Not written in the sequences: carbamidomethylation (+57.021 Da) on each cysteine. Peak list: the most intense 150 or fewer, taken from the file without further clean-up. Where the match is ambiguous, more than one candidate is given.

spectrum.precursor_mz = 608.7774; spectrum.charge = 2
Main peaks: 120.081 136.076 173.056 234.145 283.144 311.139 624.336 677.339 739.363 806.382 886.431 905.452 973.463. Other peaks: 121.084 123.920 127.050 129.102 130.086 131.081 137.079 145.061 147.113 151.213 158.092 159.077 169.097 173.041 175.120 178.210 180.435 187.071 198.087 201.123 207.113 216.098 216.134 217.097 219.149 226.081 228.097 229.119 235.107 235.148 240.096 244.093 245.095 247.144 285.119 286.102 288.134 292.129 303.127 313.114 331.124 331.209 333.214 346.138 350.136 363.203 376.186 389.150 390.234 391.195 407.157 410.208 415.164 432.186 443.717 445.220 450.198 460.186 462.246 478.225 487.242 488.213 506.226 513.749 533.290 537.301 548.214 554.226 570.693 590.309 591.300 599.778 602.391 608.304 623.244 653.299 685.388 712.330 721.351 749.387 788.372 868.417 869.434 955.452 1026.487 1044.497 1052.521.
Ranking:
- GDASFDSFGVSK | 0.99
Calculated monoisotopic mass: 1215.5408 Da
Intensity explained: 40%
Measured neutral mass: 1215.540 Da
Labelled peaks: y1 147.113; y2 234.145; y3 333.214; y4 390.234; y5 537.301; y6 624.336; y7 739.363; y8 886.431; y8(2+) 443.717; y9 973.463; y10 1044.497; b2 173.056; b3 244.093; b4 331.124; y1-H2O 129.102; y1-NH3 130.086; y2-H2O 216.134; y7-H2O 721.351; y8-H2O 868.417; y9-H2O 955.452; y9-H2O(2+) 478.225; y10-H2O 1026.487; y10-H2O(2+) 513.749; b3-H2O 226.081; b4-H2O 313.114; b5-H2O 460.186; a2 145.061; a3 216.098; a4 303.127; precursor-H2O(2+) 599.778; internal-SFG 292.129; internal-SFD 350.136; internal-SFGV 391.195; internal-DSFG 407.157; F immonium 120.081; F immonium iso1 121.084; y2 iso1 235.148; b3 iso1 245.095

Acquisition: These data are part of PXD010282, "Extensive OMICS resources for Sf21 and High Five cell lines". Organisms in this study: Spodoptera frugiperda and Trichoplusia ni. Protein cleavage by trypsin. Charge deconvolution was applied to those fragments whose charge was readable.